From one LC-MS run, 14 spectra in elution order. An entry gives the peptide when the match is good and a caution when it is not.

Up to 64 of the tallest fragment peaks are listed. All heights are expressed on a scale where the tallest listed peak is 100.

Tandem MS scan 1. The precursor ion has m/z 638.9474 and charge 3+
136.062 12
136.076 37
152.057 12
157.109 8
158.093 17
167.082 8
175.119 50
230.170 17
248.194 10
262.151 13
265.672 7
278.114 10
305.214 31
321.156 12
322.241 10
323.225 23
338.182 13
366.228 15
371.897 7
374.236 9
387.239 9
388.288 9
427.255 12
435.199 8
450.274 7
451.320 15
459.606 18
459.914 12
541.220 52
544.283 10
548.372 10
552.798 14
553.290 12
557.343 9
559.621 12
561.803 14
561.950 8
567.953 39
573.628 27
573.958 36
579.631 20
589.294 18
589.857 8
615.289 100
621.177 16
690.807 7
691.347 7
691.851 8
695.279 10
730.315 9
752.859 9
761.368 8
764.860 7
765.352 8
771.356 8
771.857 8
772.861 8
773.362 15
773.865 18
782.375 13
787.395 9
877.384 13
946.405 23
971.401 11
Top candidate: (tmtpro)-S(ph)RSRS(ph)FDYNYR
Reliability: 95%
Mods: a TMTpro tag on the N-terminus, phosphorylation on S1 and phosphorylation on S5
Formula: C70[13C]7H118N22[15N]2O29P2
Explained intensity: 33%
Protein's organism: Mus musculus
Order not fixed by the main ion series: S1-S5, Y8-N9
Fragment matches:
175.119: y1
338.182: y2
615.289: y4
730.315: y5
877.384: y6
157.109: y1-H2O
158.093: y1-NH3
321.156: y2-NH3
435.199: y3-NH3
946.405: y7-H3PO4
265.672: b2-H3PO4^2
387.239: b4-H3PO4^2
136.076: immonium Y
305.214: tag ion

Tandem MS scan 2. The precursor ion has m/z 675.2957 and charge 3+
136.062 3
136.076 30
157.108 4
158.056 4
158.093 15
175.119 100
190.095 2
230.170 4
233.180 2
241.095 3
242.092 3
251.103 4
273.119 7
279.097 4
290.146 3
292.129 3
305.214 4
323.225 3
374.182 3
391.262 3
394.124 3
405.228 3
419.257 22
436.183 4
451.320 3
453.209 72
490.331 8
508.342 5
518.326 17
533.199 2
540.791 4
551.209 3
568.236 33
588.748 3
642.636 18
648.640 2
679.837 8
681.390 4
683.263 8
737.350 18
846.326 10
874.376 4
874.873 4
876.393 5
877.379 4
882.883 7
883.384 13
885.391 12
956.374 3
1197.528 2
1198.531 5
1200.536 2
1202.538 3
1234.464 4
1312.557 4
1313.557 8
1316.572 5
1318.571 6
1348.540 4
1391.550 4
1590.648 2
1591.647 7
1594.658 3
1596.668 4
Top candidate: (tmtpro)-NVYS(ph)SSRYDDYDR
Reliability: 90%
Alternatives: (tmtpro)-NVYSS(ph)SRYDDYDR (confidence 5%)
Mods: a TMTpro tag on the N-terminus and phosphorylation on S4
Formula: C77[13C]7H124N21[15N]2O33P
Explained intensity: 73%
Protein's organism: Mus musculus
Order not fixed by the main ion series: S5-R7
Fragment matches (best match):
175.119: y1
290.146: y2
453.209: y3
568.236: y4
683.263: y5
846.326: y6
588.748: y9^2
419.257: b1
518.326: b2
681.390: b3
157.108: y1-H2O
158.093: y1-NH3
273.119: y2-NH3
436.183: y3-NH3
551.209: y4-NH3
540.791: b7-H3PO4^2
679.837: b9-H3PO4^2
737.350: b10-H3PO4^2
876.393: b12-H3PO4^2
391.262: a1
490.331: a2
642.636: parent-H3PO4^3
251.103: int. YD-CO
279.097: int. YD
394.124: int. YDD
136.076: immonium Y
305.214: tag ion

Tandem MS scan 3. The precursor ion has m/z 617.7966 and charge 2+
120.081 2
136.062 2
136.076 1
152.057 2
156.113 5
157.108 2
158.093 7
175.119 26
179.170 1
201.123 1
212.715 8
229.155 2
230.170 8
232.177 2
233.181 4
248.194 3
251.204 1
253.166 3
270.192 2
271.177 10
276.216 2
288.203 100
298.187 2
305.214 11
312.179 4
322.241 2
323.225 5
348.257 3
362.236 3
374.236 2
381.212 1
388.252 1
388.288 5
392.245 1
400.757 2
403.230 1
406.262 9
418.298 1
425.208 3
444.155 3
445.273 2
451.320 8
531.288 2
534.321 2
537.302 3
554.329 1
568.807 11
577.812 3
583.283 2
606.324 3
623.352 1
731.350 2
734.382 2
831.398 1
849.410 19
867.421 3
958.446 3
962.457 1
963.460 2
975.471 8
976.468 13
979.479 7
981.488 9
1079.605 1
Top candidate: (tmtpro)-TMS(ph)QDLR
Reliability: 99%
Mods: a TMTpro tag on the N-terminus and phosphorylation on S3
Formula: C41[13C]7H85N12[15N]2O19PS
Explained intensity: 58%
Protein's organism: Mus musculus
Order not fixed by the main ion series: none
Fragment matches:
175.119: y1
288.203: y2
403.230: y3
531.288: y4
406.262: b1
537.302: b2
157.108: y1-H2O
158.093: y1-NH3
270.192: y2-H2O
271.177: y2-NH3
731.350: y6-H3PO4
606.324: b3-H3PO4
734.382: b4-H3PO4
849.410: b5-H3PO4
568.807: parent-H3PO4^2
305.214: tag ion

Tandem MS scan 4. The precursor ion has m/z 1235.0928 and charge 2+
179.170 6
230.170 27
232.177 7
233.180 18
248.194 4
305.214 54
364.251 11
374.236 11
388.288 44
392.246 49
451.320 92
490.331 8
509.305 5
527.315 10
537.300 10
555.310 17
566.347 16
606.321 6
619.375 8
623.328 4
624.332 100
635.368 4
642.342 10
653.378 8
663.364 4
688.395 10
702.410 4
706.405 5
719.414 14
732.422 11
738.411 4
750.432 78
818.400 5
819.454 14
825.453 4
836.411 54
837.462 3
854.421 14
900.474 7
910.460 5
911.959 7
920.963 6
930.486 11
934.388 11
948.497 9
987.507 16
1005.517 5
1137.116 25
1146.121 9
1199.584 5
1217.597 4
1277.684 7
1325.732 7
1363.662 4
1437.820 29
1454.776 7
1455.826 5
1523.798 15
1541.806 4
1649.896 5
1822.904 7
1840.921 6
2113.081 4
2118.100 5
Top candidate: (tmtpro)-SYS(ph)PDGK(tmtpro)ES(ph)PSDK(tmtpro)
Reliability: 99%
Mods: a TMTpro tag on the N-terminus, phosphorylation on S3, a TMTpro tag on K7, phosphorylation on S9 and a TMTpro tag on K13
Formula: C82[13C]21H166N18[15N]6O40P2
Explained intensity: 65%
Order not fixed by the main ion series: S3-D5, G6-S9
Fragment matches:
451.320: y1
566.347: y2
653.378: y3
750.432: y4
392.246: b1
555.310: b2
934.388: b5
635.368: y3-H2O
732.422: y4-H2O
819.454: y5-H3PO4
948.497: y6-H3PO4
1437.820: y8-H3PO4
719.414: y8-H3PO4^2
1649.896: y10-H3PO4
825.453: y10-H3PO4^2
537.300: b2-H2O
624.332: b3-H3PO4
836.411: b5-H3PO4
1325.732: b7-H3PO4
1454.776: b8-H3PO4
364.251: a1
527.315: a2
490.331: int. GK(tmtpro)
619.375: int. GK(tmtpro)E
702.410: int. PDGK(tmtpro)
305.214: tag ion

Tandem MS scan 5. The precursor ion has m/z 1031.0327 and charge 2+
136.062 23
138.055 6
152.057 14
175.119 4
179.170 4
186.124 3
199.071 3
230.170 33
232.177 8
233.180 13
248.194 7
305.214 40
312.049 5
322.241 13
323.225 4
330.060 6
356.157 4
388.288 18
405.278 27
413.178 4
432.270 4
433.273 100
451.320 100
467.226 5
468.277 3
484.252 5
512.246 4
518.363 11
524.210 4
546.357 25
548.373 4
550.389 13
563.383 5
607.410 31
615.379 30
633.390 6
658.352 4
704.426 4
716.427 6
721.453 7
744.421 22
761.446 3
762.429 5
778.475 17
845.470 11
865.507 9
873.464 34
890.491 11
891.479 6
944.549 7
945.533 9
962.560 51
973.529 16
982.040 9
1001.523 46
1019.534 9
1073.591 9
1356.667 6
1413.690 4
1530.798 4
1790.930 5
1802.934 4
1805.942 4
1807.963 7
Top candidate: (tmtpro)-QLS(ph)EEQPSGNGVK(tmtpro)
Reliability: 99%
Mods: a TMTpro tag on the N-terminus, phosphorylation on S3 and a TMTpro tag on K13
Formula: C72[13C]14H144N19[15N]4O32P
Explained intensity: 68%
Protein's organism: Mus musculus
Order not fixed by the main ion series: S3-Q6
Fragment matches:
451.320: y1
550.389: y2
607.410: y3
721.453: y4
778.475: y5
865.507: y6
962.560: y7
433.273: b1
546.357: b2
704.426: y4-NH3
761.446: y5-NH3
944.549: y7-H2O
945.533: y7-NH3
1073.591: y8-NH3
1530.798: y12-H3PO4
615.379: b3-H3PO4
744.421: b4-H3PO4
873.464: b5-H3PO4
1001.523: b6-H3PO4
1356.667: b10-H3PO4
1413.690: b11-H3PO4
405.278: a1
518.363: a2
982.040: parent-H3PO4^2
356.157: int. PSGN
413.178: int. PSGNG
512.246: int. PSGNGV
305.214: tag ion

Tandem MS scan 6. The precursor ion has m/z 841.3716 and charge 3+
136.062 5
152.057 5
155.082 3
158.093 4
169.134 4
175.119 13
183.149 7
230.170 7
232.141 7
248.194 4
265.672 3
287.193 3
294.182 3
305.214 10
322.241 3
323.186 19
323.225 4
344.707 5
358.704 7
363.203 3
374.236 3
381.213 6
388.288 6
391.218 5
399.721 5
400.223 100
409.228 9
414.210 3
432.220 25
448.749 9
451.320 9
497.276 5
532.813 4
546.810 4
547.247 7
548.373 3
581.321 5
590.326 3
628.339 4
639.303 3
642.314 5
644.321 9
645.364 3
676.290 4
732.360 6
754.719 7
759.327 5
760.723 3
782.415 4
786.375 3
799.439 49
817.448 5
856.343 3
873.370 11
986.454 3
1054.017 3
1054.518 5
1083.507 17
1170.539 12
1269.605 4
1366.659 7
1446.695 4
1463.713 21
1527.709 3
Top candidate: (tmtpro)-S(ph)RDATPPVS(ph)PINM(ox)EDQER
Reliability: 99%
Mods: a TMTpro tag on the N-terminus, phosphorylation on S1, phosphorylation on S9 and oxidation on M13
Formula: C91[13C]7H163N27[15N]2O42P2S
Explained intensity: 29%
Protein's organism: Mus musculus
Order not fixed by the main ion series: S1-M13, Q16-E17
Fragment matches:
175.119: y1
432.220: y3
547.247: y4
676.290: y5
158.093: y1-NH3
414.210: y3-H2O
759.327: y6-CH4SO
873.370: y7-CH4SO
986.454: y8-CH4SO
1083.507: y9-CH4SO
265.672: b2-H3PO4^2
645.364: b3-H3PO4
323.186: b3-H3PO4^2
358.704: b4-H3PO4^2
817.448: b5-H3PO4
409.228: b5-H3PO4^2
639.303: b9-H3PO4^2
305.214: tag ion

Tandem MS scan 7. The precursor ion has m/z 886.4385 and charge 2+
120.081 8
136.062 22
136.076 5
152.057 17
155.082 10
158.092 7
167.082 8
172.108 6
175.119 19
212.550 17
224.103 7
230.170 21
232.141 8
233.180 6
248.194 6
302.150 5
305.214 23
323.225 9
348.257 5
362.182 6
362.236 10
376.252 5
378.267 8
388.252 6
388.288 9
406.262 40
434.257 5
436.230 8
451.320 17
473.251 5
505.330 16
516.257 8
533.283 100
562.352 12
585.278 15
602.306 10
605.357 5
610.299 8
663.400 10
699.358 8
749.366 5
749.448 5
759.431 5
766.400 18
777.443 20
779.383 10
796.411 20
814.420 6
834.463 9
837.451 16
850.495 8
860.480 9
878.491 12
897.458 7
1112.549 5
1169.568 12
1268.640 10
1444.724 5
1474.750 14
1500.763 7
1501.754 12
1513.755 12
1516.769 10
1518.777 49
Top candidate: (tmtpro)-TVGTNTPPS(ph)PGFGR
Reliability: 99%
Mods: a TMTpro tag on the N-terminus and phosphorylation on S9
Formula: C68[13C]7H120N19[15N]2O26P
Explained intensity: 54%
Protein's organism: Mus musculus
Order not fixed by the main ion series: P7-S9, G11-F12
Fragment matches:
175.119: y1
232.141: y2
436.230: y4
533.283: y5
406.262: b1
505.330: b2
562.352: b3
663.400: b4
777.443: b5
878.491: b6
158.092: y1-NH3
362.182: y3-NH3
516.257: y5-NH3
602.306: y6-H3PO4
699.358: y7-H3PO4
796.411: y8-H3PO4
897.458: y9-H3PO4
1112.549: y11-H3PO4
1169.568: y12-H3PO4
1268.640: y13-H3PO4
759.431: b5-H2O
860.480: b6-H2O
378.267: a1
749.448: a5
850.495: a6
837.451: parent-H3PO4^2
155.082: int. PG
302.150: int. PGF
120.081: immonium F
305.214: tag ion

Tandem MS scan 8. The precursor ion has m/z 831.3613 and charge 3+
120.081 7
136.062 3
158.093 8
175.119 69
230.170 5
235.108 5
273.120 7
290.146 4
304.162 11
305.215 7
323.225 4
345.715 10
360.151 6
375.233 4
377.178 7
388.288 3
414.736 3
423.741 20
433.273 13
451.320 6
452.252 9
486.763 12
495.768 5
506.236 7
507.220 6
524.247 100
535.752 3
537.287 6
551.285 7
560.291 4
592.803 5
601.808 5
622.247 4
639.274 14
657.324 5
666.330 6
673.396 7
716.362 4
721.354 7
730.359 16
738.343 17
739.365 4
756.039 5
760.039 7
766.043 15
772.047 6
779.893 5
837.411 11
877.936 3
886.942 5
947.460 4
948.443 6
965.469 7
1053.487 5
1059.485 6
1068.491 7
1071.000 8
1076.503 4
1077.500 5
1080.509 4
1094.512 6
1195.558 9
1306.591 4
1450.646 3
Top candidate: (tmtpro)-QTRSS(ph)GS(ph)ETEQVVDFSDR
Reliability: 50%
Alternatives: (tmtpro)-QTRS(ph)SGS(ph)ETEQVVDFSDR (confidence 20%); (tmtpro)-QTRSS(ph)GSET(ph)EQVVDFSDR (confidence 20%); (tmtpro)-QTRS(ph)SGSET(ph)EQVVDFSDR (confidence 5%)
Protein's organism: Mus musculus
Fragment matches (best match):
175.119: y1
290.146: y2
377.178: y3
524.247: y4
639.274: y5
738.343: y6
837.411: y7
965.469: y8
1094.512: y9
1195.558: y10
433.273: b1
345.715: b3^2
158.093: y1-NH3
273.120: y2-NH3
360.151: y3-NH3
506.236: y4-H2O
507.220: y4-NH3
622.247: y5-NH3
947.460: y8-H2O
948.443: y8-NH3
1076.503: y9-H2O
1306.591: y11-H2O
1450.646: y13-H3PO4
673.396: b3-NH3
423.741: b5-H3PO4^2
452.252: b6-H3PO4^2
535.752: b7-H3PO4^2
235.108: int. FS
120.081: immonium F
305.215: tag ion

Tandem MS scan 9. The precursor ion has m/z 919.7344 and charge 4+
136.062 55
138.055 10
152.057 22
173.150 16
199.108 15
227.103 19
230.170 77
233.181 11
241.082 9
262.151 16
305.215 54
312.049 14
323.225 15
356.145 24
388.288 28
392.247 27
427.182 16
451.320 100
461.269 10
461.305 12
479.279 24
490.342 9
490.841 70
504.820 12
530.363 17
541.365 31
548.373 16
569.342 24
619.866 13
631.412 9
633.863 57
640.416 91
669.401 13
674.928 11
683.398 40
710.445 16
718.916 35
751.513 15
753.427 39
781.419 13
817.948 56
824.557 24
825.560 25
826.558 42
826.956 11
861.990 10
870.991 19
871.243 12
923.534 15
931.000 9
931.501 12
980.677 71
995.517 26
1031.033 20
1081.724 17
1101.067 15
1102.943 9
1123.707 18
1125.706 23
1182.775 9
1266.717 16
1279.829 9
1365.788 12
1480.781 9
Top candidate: (tmtpro)-SSPK(tmtpro)EEVAS(ph)EPEEAAS(ph)PTTPK(tmtpro)K(tmtpro)
Reliability: 90%
Mods: a TMTpro tag on the N-terminus, a TMTpro tag on K4, phosphorylation on S9, phosphorylation on S16, a TMTpro tag on K21 and a TMTpro tag on K22
Formula: C129[13C]28H261N29[15N]8O57P2
Explained intensity: 64%
Protein's organism: Mus musculus
Order not fixed by the main ion series: P3-K4, S9-S16, P20-K21
Fragment matches:
451.320: y1
980.677: y3
490.841: y3^2
1081.724: y4
541.365: y4^2
1182.775: y5
1279.829: y6
640.416: y6^2
392.247: b1
479.279: b2
504.820: b4^2
569.342: b5^2
1266.717: b6
633.863: b6^2
1365.788: b7
683.398: b7^2
718.916: b8^2
631.412: y6-H2O^2
674.928: y7-H3PO4^2
710.445: y8-H3PO4^2
923.534: y12-H3PO4^2
461.269: b2-H2O
753.427: b9-H3PO4^2
817.948: b10-H3PO4^2
931.000: b12-H3PO4^2
995.517: b13-H3PO4^2
1031.033: b14-H3PO4^2
199.108: int. PT
227.103: int. EP
356.145: int. EPE
427.182: int. PEEA
530.363: int. PK(tmtpro)
305.215: tag ion
931.501: b12-H3PO4^2 iso1

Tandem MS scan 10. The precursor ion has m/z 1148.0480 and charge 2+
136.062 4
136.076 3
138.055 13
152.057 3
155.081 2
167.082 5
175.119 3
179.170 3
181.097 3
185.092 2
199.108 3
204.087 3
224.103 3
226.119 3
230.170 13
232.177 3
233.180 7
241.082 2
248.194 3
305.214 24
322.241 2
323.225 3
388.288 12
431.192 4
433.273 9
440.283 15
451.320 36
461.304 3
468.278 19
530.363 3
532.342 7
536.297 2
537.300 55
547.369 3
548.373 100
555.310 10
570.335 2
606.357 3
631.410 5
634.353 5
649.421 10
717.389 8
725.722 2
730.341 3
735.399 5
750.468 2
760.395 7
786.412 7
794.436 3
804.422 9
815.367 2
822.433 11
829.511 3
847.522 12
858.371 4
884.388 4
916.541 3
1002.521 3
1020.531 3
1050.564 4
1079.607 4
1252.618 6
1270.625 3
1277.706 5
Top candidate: (tmtpro)-YS(ph)PTSPTYS(ph)PTTPK(tmtpro)
Reliability: 75%
Alternatives: (tmtpro)-YSPTS(ph)PTYS(ph)PTTPK(tmtpro) (confidence 15%); (tmtpro)-YSPT(ph)SPTYS(ph)PTTPK(tmtpro) (confidence 10%)
Protein's organism: Mus musculus
Fragment matches (best match):
451.320: y1
548.373: y2
649.421: y3
750.468: y4
847.522: y5
468.278: b1
530.363: y2-H2O
631.410: y3-H2O
829.511: y5-H2O
916.541: y6-H3PO4
1079.607: y7-H3PO4
1277.706: y9-H3PO4
537.300: b2-H3PO4
634.353: b3-H3PO4
735.399: b4-H3PO4
815.367: b4-H2O
822.433: b5-H3PO4
1020.531: b7-H3PO4
440.283: a1
167.082: int. SP-H2O
181.097: int. PT-H2O
185.092: int. SP
199.108: int. PT
136.076: immonium Y
305.214: tag ion

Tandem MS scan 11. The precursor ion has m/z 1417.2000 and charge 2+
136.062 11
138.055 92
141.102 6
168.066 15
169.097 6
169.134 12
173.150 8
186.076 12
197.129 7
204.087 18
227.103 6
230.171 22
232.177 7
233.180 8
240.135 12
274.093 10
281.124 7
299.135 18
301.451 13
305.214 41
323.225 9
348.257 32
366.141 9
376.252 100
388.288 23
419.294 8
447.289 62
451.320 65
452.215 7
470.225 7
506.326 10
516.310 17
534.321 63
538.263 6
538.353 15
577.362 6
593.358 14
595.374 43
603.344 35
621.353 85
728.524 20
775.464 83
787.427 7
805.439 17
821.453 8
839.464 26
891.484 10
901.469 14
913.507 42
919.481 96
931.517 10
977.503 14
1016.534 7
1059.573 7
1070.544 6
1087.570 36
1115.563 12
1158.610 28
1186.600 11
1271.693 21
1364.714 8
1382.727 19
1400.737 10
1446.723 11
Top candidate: (tmtpro)-AASSPSNPAALPVASDSS(ph)PM(ox)GSK(tmtpro)
Reliability: 70%
Alternatives: (tmtpro)-AASSPSNPAALPVASDS(ph)SPM(ox)GSK(tmtpro) (confidence 15%); (tmtpro)-AASSPSNPAALPVAS(ph)DSSPM(ox)GSK(tmtpro) (confidence 10%)
Protein's organism: Mus musculus
Fragment matches (best match):
451.320: y1
538.353: y2
595.374: y3
839.464: y5
376.252: b1
447.289: b2
534.321: b3
621.353: b4
805.439: b6
919.481: b7
1016.534: b8
1087.570: b9
1158.610: b10
1271.693: b11
577.362: y3-H2O
775.464: y5-CH4SO
821.453: y5-H2O
516.310: b3-H2O
603.344: b4-H2O
787.427: b6-H2O
901.469: b7-H2O
1070.544: b9-NH3
348.257: a1
419.294: a2
506.326: a3
593.358: a4
891.484: a7
1059.573: a9
141.102: int. PA-CO
169.097: int. PA
169.134: int. PV-CO
197.129: int. PV
240.135: int. PAA
281.124: int. PSN-H2O
299.135: int. PSN
470.225: int. PVASD
538.263: int. PSNPAA
305.214: tag ion

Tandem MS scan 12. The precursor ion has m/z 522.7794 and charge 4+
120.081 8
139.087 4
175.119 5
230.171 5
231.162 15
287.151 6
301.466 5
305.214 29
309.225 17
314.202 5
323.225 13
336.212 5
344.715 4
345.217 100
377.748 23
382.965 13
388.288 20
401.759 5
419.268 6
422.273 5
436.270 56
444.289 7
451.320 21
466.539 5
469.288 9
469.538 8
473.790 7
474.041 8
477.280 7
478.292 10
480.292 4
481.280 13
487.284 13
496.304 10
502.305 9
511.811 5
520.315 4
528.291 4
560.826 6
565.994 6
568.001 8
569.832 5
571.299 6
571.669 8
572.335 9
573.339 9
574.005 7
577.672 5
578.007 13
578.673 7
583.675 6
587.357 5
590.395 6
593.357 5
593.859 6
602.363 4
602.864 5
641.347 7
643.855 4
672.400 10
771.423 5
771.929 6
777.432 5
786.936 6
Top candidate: (tmtpro)-RIDIS(ph)PST(ph)FRK(tmtpro)
Reliability: 80%
Alternatives: (tmtpro)-RIDIS(ph)PS(ph)TFRK(tmtpro) (confidence 15%)
Protein's organism: Mus musculus
Fragment matches (best match):
451.320: y1
377.748: y3^2
231.162: b1^2
345.217: b3^2
401.759: b4^2
590.395: y2-NH3
419.268: y4-H3PO4^2
672.400: b3-NH3
336.212: b3-H2O^2
436.270: b5-H3PO4^2
120.081: immonium F
305.214: tag ion

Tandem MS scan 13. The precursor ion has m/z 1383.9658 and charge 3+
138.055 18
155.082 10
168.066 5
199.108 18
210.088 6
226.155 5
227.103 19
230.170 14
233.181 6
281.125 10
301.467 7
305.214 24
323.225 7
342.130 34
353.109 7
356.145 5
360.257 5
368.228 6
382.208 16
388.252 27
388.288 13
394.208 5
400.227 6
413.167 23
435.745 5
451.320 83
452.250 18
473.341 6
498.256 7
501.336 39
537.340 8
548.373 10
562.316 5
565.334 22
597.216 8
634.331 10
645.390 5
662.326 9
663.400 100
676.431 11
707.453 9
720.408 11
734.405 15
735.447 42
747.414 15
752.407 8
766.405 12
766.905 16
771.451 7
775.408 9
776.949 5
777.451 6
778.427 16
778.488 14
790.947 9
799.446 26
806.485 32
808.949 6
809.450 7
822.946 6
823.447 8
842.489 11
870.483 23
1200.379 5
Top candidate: (tmtpro)-M(ox)LPHAPGVQM(ox)QAIPEDAVHEDS(ph)GDEDGEDPDK(tmtpro)
Reliability: 90%
Mods: a TMTpro tag on the N-terminus, oxidation on M1, oxidation on M10, phosphorylation on S22 and a TMTpro tag on K32
Formula: C158[13C]14H268N41[15N]4O67PS2
Explained intensity: 57%
Protein's organism: Mus musculus
Order not fixed by the main ion series: P3-H4, P6-V8, Q9-E28, P30-D31
Fragment matches:
451.320: y1
663.400: y3
778.427: y4
452.250: b1
565.334: b2
799.446: b4
400.227: b4^2
870.483: b5
435.745: b5^2
562.316: b8^2
645.390: y3-H2O
501.336: b2-CH4SO
735.447: b4-CH4SO
806.485: b5-CH4SO
537.340: a2
771.451: a4
842.489: a5
342.130: int. PED
382.208: int. PGVQ
413.167: int. PEDA
305.214: tag ion

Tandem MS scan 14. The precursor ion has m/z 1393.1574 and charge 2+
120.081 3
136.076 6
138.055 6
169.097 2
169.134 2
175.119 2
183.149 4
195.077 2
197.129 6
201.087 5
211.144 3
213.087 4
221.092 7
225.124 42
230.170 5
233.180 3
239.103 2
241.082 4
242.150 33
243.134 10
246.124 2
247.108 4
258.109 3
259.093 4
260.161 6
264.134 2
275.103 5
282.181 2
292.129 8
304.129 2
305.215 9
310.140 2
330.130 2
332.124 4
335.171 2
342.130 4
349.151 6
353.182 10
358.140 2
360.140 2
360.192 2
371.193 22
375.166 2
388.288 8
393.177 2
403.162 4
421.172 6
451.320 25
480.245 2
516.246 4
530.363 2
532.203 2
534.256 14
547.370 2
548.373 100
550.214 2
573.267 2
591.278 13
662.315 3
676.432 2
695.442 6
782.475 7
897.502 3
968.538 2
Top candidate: (ac)-SLQYGAEETPLAGS(ph)YGAADSFPK(tmtpro)
Reliability: 45%
Alternatives: (ac)-SLQYGAEETPLAGSY(ph)GAADSFPK(tmtpro) (confidence 40%); (ac)-SLQYGAEET(ph)PLAGSYGAADSFPK(tmtpro) (confidence 10%)
Protein's organism: Mus musculus
Fragment matches (best match):
451.320: y1
548.373: y2
695.442: y3
782.475: y4
897.502: y5
968.538: y6
243.134: b2
371.193: b3
534.256: b4
591.278: b5
662.315: b6
530.363: y2-H2O
225.124: b2-H2O
353.182: b3-H2O
516.246: b4-H2O
573.267: b5-H2O
183.149: int. PL-CO
201.087: int. AE
211.144: int. PL
221.092: int. YG
241.082: int. EE-H2O
242.150: int. LQ
258.109: int. GAE
259.093: int. EE
264.134: int. QY-CO
282.181: int. PLA
292.129: int. QY
330.130: int. AEE
342.130: int. EET-H2O
349.151: int. QYG
360.140: int. EET
421.172: int. YGAE
120.081: immonium F
136.076: immonium Y
305.215: tag ion

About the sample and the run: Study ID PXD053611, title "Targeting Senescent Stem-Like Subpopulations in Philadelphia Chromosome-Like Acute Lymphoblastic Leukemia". The biological material was derived from Mus musculus. The sample: run type: fraction series; material: leukemia cells from xenograft; health: CRLF2-rearranged Ph-like B-cell acute lymphoblastic leukemia; treatment: ruxolitinib in vivo; extract: TiO2 phosphopeptide enrichment; mixed channels: ruxolitinib 0, 3, 7, 28, 56 days in two xenograft models; fraction: 6. Cleavage enzyme: trypsin. Run on Q Exactive HF, fragmented with HCD.